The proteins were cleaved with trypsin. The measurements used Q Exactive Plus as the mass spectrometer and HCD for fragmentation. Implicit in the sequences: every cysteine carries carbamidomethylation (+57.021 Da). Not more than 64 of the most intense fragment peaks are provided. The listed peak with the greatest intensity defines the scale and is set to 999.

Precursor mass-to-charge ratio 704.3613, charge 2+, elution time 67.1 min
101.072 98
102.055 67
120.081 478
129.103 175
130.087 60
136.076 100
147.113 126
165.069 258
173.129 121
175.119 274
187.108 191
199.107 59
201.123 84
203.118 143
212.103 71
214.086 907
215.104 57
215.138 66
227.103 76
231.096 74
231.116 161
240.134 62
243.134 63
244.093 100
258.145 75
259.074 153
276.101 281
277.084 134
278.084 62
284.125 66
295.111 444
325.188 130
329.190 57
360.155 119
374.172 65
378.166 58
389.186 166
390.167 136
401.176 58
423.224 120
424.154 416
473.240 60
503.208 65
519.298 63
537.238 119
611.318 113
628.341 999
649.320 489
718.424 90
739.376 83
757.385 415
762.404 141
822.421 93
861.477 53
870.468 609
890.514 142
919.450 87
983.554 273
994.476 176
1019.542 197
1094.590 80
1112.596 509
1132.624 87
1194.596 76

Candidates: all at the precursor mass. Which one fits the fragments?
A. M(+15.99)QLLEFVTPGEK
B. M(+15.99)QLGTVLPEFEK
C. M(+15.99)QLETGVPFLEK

Select B (M(+15.99)QLGTVLPEFEK). Count the b and y ions that match: 5 for A, 9 for B and 6 for C.

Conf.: 0.90
What each peak is:
y(5) 649.320
F immonium 120.081
b(2) 276.101
y(9) 1019.542
y(1)-H2O 129.103
b(3) 389.186
b(2)-NH3 259.074
y(6) 762.404
b(3)-CH4SO 325.188
y(1) 147.113
y(3) 423.224
Q immonium 101.072
y(10) 1132.624
y(2)-H2O 258.145
b(2)-CH4SO 212.103
E immonium 102.055
internal-PEF 374.172
y(1)-NH3 130.087
y(7) 861.477
Likely co-fragmented peptide: FM(+15.99)ELLEPLNER, charge 2, m/z 703.85; its peaks: y(1) 175.119, b(2) 295.111, b(3) 424.154, b(4) 537.238, y(5) 628.341, y(6) 757.385, y(7) 870.468, y(8) 983.554, y(9) 1112.596